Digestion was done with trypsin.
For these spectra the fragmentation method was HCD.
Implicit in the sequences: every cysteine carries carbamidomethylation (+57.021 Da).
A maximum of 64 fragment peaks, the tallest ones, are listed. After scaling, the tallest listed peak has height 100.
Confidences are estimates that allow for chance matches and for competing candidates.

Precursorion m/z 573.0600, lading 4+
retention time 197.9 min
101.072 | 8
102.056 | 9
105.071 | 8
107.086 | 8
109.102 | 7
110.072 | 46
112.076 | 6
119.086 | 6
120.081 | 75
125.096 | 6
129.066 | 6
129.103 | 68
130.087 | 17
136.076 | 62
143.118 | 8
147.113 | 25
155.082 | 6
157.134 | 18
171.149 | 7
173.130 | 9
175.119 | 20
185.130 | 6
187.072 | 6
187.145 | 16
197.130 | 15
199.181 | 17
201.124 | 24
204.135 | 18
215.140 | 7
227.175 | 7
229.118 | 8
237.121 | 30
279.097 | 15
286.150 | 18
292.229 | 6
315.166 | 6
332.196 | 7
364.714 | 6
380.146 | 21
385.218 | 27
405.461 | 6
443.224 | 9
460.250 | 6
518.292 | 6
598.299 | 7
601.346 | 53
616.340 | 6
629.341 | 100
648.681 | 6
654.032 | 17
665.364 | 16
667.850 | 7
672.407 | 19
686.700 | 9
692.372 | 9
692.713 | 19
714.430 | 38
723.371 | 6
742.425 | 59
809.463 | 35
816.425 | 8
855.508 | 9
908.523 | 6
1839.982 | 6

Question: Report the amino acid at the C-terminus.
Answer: Lysine, K.

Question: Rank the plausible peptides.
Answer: ERVPFILTYDFVHVIQQGK - 90%

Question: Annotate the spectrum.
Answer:
147.113,y1 +K
204.135,y2 +G
332.196,y3 +Q
460.250,y4 +Q
672.407,y6 +VI
809.463,y7 +H
908.523,y8 +V
286.150,b2 +ER
385.218,b3 +V
629.341,b5 +PF
742.425,b6 +I
855.508,b7 +L
129.103,y1-H2O
130.087,y1-NH3
315.166,y3-NH3
443.224,y4-NH3
102.056,a1
601.346,a5
714.430,a6
187.145,internal-LT-CO
197.130,internal-VP
199.181,internal-IL-CO
215.140,internal-LT
227.175,internal-IL
279.097,internal-YD
380.146,internal-TYD
101.072,imm(Q)
110.072,imm(H)
120.081,imm(F)
136.076,imm(Y)